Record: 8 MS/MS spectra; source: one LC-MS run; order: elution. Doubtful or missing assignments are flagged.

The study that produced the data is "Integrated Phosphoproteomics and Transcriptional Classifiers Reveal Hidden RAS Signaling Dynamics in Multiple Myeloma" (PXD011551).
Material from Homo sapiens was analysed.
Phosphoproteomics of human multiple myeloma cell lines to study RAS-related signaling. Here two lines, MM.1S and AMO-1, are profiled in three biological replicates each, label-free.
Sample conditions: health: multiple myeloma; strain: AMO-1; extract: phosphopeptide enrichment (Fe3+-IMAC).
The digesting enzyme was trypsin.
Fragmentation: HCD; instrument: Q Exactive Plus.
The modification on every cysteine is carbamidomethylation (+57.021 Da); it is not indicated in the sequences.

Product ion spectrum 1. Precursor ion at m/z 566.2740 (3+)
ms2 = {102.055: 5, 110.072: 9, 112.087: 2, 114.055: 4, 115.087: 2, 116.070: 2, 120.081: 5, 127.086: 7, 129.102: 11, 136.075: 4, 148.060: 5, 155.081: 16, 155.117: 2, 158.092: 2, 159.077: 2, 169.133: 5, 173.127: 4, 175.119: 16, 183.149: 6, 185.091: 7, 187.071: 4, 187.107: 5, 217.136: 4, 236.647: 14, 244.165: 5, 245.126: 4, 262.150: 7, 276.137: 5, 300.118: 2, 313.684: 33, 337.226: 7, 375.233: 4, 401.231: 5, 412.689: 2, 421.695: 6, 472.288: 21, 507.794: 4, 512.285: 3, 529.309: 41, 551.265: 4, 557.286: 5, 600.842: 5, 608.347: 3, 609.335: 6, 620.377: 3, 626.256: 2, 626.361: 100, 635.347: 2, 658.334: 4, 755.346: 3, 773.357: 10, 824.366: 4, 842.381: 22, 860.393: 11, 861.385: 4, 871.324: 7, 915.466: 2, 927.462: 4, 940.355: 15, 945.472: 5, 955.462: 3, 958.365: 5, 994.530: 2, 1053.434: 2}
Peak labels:
mz,ion
175.119,y1 +R
262.150,y2 +S
375.233,y3 +I
472.288,y4 +P
236.647,y4++
529.309,y5 +G
626.361,y6 +P
313.684,y6++
401.231,b3 +LMR
958.365,b8
158.092,y1-NH3
245.126,y2-NH3
512.285,y5-NH3
608.347,y6-H2O
609.335,y6-NH3
557.286,b5-H3PO4
658.334,b6-H3PO4
773.357,b7-H3PO4
860.393,b8-H3PO4
940.355,b8-H2O
1053.434,b9-H2O
217.136,a2
127.086,internal-PG-CO
155.081,internal-PG
112.087,imm(R-NH3)
ID: LMRSS[Phospho]TDSLPGPISR
Estimated confidence: weak, 50%
Other candidates: LMRS[Phospho]STDSLPGPISR (very weak, 35%); LMRSST[Phospho]DSLPGPISR (very weak, 15%)
Too few site-determining ions to place the modification firmly.

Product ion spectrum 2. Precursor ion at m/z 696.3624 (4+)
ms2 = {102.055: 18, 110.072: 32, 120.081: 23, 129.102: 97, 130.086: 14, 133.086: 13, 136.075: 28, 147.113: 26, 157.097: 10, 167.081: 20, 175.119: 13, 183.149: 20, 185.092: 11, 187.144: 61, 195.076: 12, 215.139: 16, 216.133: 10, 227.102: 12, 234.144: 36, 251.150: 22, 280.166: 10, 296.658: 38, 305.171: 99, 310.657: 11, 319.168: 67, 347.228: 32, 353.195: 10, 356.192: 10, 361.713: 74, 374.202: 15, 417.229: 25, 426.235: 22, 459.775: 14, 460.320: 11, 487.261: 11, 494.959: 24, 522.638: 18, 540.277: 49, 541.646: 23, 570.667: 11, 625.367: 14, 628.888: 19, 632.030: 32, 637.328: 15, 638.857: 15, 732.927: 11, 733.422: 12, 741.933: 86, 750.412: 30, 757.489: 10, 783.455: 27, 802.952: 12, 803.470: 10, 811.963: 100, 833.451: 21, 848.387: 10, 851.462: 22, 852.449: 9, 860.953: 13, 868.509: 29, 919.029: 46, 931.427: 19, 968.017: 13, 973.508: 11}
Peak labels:
mz,ion
147.113,y1 +K
234.144,y2 +S
347.228,y3 +L
628.888,y11++
741.933,y13++ +PE
494.959,y13+++
860.953,y15++ +GT[Phospho]
968.017,y17++ +TI
374.202,b4
848.387,b8
129.102,y1-H2O
130.086,y1-NH3
216.133,y2-H2O
732.927,y13-H2O++
733.422,y13-NH3++
783.455,y14-H3PO4++
811.963,y15-H3PO4++
868.509,y16-H3PO4++
919.029,y17-H3PO4++
356.192,b4-H2O
540.277,b6-H3PO4
637.328,b7-H3PO4
319.168,b7-H3PO4++
750.412,b8-H3PO4
851.462,b9-H3PO4
931.427,b9-H2O
426.235,b9-H3PO4++
157.097,internal-SP-CO
167.081,internal-SP-H2O
185.092,internal-SP
187.144,internal-LT-CO
215.139,internal-LT
227.102,internal-PE
102.055,imm(E)
ID: KASSPS[Phospho]PLTIGT[Phospho]PESQRKPSIILSK
Estimated confidence: strong, 90%
Other candidates: KASS[Phospho]PSPLTIGT[Phospho]PESQRKPSIILSK (very weak, 5%)
Too few site-determining ions to place the modification firmly.

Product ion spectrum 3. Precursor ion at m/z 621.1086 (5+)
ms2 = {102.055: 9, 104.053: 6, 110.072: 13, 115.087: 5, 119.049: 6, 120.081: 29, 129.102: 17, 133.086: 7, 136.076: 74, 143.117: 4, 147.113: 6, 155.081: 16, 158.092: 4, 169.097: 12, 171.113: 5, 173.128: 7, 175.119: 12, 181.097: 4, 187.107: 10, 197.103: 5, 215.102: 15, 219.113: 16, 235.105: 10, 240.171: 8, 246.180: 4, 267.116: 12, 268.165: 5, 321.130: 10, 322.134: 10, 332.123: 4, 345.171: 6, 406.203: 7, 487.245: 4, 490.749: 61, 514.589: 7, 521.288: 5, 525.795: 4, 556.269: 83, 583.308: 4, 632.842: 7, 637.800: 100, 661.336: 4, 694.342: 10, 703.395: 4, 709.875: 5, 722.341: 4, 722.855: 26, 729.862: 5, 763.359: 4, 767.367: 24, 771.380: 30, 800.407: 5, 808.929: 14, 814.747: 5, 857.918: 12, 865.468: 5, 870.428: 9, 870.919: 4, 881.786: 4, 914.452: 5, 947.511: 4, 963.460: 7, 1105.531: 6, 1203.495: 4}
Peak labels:
mz,ion
175.119,y1 +R
406.203,y4 +GSS
767.367,y7 +PTY
490.749,y9++ +GR
556.269,y10++ +M
637.800,y11++ +Y
694.342,y12++ +I
722.855,y13++ +G
771.380,y14++ +P
514.589,y14+++
870.428,y16++ +PT
215.102,b2 +VD
487.245,b12+++
857.918,b15++ +TPG
914.452,b16++ +I
158.092,y1-NH3
963.460,y9-NH3
632.842,b11-H3PO4++
808.929,b15-H3PO4++
865.468,b16-H3PO4++
187.107,a2
143.117,internal-GI-CO
155.081,internal-PG
171.113,internal-GI
268.165,internal-PGI
345.171,internal-MGR
104.053,imm(M)
110.072,imm(H)
120.081,imm(F)
136.076,imm(Y)
ID: VDFSITKRPHT[Phospho]PTPGIYMGRPTYGSSR
Estimated confidence: weak, 45%
Other candidates: VDFS[Phospho]ITKRPHTPTPGIYMGRPTYGSSR (very weak, 30%); VDFSIT[Phospho]KRPHTPTPGIYMGRPTYGSSR (very weak, 15%)
Too few site-determining ions to place the modification firmly.

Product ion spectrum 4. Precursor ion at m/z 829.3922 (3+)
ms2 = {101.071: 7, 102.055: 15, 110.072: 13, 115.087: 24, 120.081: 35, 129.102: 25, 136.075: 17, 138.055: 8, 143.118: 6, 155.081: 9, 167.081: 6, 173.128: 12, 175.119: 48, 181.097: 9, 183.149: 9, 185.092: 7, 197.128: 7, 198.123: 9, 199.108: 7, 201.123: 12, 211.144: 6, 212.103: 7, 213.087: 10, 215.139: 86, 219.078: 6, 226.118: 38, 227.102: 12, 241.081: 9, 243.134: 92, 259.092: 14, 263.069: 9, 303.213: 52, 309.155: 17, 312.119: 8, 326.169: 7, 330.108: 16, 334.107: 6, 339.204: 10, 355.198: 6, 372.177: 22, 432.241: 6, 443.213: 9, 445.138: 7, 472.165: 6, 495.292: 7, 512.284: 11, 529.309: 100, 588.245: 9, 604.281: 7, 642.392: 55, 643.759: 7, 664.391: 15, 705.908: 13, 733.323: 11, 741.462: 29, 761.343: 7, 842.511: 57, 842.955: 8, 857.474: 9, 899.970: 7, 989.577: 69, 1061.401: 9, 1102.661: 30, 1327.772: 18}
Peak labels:
mz,ion
175.119,y1 +R
303.213,y2 +K
529.309,y4 +PE
642.392,y5 +L
741.462,y6 +V
842.511,y7 +T
989.577,y8 +F
495.292,y8++
1102.661,y9 +L
1327.772,y11 +PQ
664.391,y11++
243.134,b2 +IE
372.177,b3 +E
443.213,b4 +A
512.284,y4-NH3
705.908,y12-H3PO4++
899.970,y16-H3PO4++
1061.401,b10-H3PO4
215.139,a2
173.128,internal-TV-CO
183.149,internal-LP-CO
198.123,internal-PQ-CO
199.108,internal-PE-CO
201.123,internal-TV
211.144,internal-LP
219.078,internal-AM[Oxidation]
226.118,internal-PQ
227.102,internal-PE
241.081,internal-EE-H2O
259.092,internal-EE
263.069,internal-M[Oxidation]D
334.107,internal-AM[Oxidation]D
339.204,internal-PQL
355.198,internal-PEK
101.071,imm(Q)
102.055,imm(E)
120.081,imm(F)
ID: IEEAM[Oxidation]DGSET[Phospho]PQLFTVLPEKR
Estimated confidence: very strong, 98%
Other candidates: none close

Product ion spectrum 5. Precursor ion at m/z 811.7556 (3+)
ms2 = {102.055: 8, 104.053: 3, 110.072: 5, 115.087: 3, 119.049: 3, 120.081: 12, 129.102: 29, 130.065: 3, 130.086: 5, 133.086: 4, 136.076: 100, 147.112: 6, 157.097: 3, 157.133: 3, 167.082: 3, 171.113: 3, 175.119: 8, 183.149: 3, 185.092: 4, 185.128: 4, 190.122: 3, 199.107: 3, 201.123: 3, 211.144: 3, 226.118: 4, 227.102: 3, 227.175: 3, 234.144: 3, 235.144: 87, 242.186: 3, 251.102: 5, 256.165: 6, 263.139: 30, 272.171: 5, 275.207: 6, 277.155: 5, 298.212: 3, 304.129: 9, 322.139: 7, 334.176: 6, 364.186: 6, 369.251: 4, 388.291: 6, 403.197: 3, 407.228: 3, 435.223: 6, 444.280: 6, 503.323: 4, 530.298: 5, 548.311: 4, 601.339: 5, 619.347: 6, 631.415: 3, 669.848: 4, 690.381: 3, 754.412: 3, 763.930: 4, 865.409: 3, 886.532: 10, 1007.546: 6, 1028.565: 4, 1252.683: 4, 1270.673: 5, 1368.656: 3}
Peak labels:
mz,ion
147.112,y1 +K
275.207,y2 +K
388.291,y3 +I
503.323,y4 +D
631.415,y5 +K
886.532,y8 +PSA
1368.656,y13
263.139,b2 +YV
334.176,b3 +A
129.102,y1-H2O
130.086,y1-NH3
1270.673,y13-H3PO4
403.197,b4-H2O
235.144,a2
157.097,internal-PS-CO
157.133,internal-LA-CO
167.082,internal-PS-H2O
171.113,internal-VA
185.092,internal-PS
185.128,internal-LA
227.175,internal-LL
242.186,internal-IK
251.102,internal-SY
256.165,internal-LAA
277.155,internal-YL
298.212,internal-LLA
304.129,internal-ASY-H2O
322.139,internal-ASY
364.186,internal-SYL
369.251,internal-LLAA
435.223,internal-ASYL
136.076,imm(Y)
ID: YVASYLLAALGGNSS[Phospho]PSAKDIKK
Estimated confidence: moderate, 70%
Other candidates: YVASYLLAALGGNS[Phospho]SPSAKDIKK (very weak, 20%)
Too few site-determining ions to place the modification firmly.

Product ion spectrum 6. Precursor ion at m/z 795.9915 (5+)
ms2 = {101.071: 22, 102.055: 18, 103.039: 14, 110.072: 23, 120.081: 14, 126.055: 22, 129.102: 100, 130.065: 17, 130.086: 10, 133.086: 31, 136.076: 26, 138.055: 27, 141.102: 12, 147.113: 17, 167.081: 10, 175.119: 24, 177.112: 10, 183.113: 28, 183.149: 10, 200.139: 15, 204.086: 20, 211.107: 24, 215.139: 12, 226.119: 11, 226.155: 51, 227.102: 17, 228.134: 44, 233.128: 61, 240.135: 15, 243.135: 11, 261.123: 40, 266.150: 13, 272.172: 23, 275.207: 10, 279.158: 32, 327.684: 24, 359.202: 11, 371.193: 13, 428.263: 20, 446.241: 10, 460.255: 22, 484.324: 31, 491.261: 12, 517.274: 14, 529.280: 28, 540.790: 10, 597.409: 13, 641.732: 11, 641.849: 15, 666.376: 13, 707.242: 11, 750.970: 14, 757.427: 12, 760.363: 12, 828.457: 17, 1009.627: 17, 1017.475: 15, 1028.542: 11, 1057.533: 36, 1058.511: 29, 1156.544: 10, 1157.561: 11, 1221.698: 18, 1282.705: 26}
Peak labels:
mz,ion
147.113,y1 +K
275.207,y2 +K
529.280,y9++
1282.705,y11 +PK
641.849,y11++
228.134,b2 +IN
129.102,y1-H2O
130.086,y1-NH3
211.107,b2-NH3
200.139,a2
371.193,internal-EQI
101.071,imm(Q)
102.055,imm(E)
110.072,imm(H)
136.076,imm(Y)
ID: INPYMSS[Phospho]PCHIEMILTEKEQIVPKPEEEVAQKK
Estimated confidence: weak, 40%
Other candidates: INPYMS[Phospho]SPCHIEMILTEKEQIVPKPEEEVAQKK (very weak, 10%); INPY[Phospho]MSSPCHIEMILTEKEQIVPKPEEEVAQKK (very weak, 5%); anything else (weak, 45%)
Too few site-determining ions to place the modification firmly.

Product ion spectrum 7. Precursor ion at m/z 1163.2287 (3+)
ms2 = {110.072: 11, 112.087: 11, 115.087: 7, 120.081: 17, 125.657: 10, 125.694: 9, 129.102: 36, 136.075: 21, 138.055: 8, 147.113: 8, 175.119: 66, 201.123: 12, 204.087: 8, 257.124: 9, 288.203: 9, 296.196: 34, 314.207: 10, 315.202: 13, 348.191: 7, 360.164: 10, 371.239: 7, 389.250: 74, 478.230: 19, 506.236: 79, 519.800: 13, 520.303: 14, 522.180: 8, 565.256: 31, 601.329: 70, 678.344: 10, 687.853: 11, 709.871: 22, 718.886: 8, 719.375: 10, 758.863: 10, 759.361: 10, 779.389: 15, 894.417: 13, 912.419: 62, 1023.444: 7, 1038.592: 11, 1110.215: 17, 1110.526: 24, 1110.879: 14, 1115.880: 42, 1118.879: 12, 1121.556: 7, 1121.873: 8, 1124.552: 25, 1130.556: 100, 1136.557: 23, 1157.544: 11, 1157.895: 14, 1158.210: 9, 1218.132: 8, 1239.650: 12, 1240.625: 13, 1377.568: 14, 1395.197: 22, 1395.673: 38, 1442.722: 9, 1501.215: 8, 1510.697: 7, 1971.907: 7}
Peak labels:
mz,ion
175.119,y1 +R
288.203,y2 +L
389.250,y3 +T
601.329,y5 +PD
758.863,y12++
506.236,b4
912.419,b8
371.239,y3-H2O
709.871,y12-H3PO4++
1442.722,y26-H3PO4++
779.389,b7-H2O
894.417,b8-H2O
1501.215,b27-H3PO4++
1130.556,prec-H3PO4+++
1157.544,prec-NH3+++
201.123,internal-SL
112.087,imm(R-NH3)
136.075,imm(Y)
759.361,y12++ iso1
ID: [Acetyl]-SYGRPPPDVEGMTSLKVDNLTYRTS[Phospho]PDTLR
Estimated confidence: weak, 50%
Other candidates: anything else (weak, 50%)

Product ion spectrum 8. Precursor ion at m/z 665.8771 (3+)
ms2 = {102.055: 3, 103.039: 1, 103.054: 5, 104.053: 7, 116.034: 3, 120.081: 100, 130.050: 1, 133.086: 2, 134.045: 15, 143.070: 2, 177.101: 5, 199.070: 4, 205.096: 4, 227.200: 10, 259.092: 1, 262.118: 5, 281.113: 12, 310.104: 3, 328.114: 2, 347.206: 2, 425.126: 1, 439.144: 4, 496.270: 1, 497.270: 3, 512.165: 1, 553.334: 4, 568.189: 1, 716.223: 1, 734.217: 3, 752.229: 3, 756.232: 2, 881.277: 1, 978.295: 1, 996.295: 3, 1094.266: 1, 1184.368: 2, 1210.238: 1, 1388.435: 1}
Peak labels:
mz,ion
134.045,y1 +D
281.113,y2 +F
259.092,b2 +EE
116.034,y1-H2O
328.114,b3-H3PO4
102.055,a1
177.101,internal-GF-CO
205.096,internal-GF
262.118,internal-GFG
104.053,imm(M)
120.081,imm(F)
ID: EES[Phospho]EES[Phospho]DEDMGFGLFD
Estimated confidence: strong, 90%
Other candidates: none close